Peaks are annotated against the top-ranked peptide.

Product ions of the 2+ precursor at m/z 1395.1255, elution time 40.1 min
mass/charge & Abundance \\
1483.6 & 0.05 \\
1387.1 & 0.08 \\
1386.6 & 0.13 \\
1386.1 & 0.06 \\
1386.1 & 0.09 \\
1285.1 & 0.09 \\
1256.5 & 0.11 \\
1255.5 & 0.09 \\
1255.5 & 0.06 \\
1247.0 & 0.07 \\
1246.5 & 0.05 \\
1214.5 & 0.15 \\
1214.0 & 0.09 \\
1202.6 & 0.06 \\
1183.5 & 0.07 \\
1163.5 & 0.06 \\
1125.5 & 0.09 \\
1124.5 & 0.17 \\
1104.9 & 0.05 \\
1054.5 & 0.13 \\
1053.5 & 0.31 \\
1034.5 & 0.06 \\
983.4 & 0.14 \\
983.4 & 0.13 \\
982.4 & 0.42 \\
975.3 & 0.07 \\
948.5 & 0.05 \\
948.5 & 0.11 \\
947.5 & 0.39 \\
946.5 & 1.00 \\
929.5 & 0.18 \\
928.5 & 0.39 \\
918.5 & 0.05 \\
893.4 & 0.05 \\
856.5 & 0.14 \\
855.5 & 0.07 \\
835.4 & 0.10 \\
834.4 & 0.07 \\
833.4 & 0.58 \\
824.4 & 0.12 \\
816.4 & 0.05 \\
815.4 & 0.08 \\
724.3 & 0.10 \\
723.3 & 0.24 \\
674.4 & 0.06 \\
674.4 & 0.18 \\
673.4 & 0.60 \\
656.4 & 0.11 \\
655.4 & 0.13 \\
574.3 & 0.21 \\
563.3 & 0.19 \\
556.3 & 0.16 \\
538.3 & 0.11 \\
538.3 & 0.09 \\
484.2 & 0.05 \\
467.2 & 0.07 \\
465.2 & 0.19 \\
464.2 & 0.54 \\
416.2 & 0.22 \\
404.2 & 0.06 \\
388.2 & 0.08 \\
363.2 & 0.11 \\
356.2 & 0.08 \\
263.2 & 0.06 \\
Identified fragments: y3 363.2 | y4 464.2 | y5 563.3 | y6 723.3 | y7 824.4 | y9 982.4 | y10 1053.5 | y11 1124.5 | y13 1386.6 | b4 416.2 | b6 574.3 | b7 673.4 | b8 833.4 | b9 946.5 | y14-H2O 1483.6 | b6-H2O 556.3 | b7-H2O 655.4 | b8-H2O 815.4 | b9-H2O 928.5 | b12-H2O 1183.5 | a4 388.2 | a9 918.5 | prec-H2O(2+) 1386.1 | y4 isotope 465.2 | b7 isotope 674.4 | y6 isotope 724.3 | b8 isotope 834.4 | b9 isotope 947.5 | y9 isotope 983.4 | y10 isotope 1054.5 | y11 isotope 1125.5
Best hit: SQTVSAVC(+57.02)LPSASDDFAAGTTC(+57.02)VTTGW [firm]
Formula: C117H181N31O44S2 | Precursor mass error: +1.6 ppm | Matched intensity: 72% | Protein: Chymotrypsinogen A (P00766) | Organism: Bos taurus | Order taken from the database: S1-V4, S5-A6, P10-D14, D15-F16, G19-T20, T25-W27

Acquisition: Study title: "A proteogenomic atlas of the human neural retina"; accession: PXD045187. Organism: Homo sapiens. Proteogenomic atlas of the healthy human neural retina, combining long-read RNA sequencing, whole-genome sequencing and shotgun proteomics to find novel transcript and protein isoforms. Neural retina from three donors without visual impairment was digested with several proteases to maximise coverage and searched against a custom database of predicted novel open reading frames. Sample conditions: material: neural retina; clinical group: healthy (no visual impairment). Digested with chymotrypsin. Instrument | timsTOF Pro 2. Fragment m/z values are accurate only to about 0.5.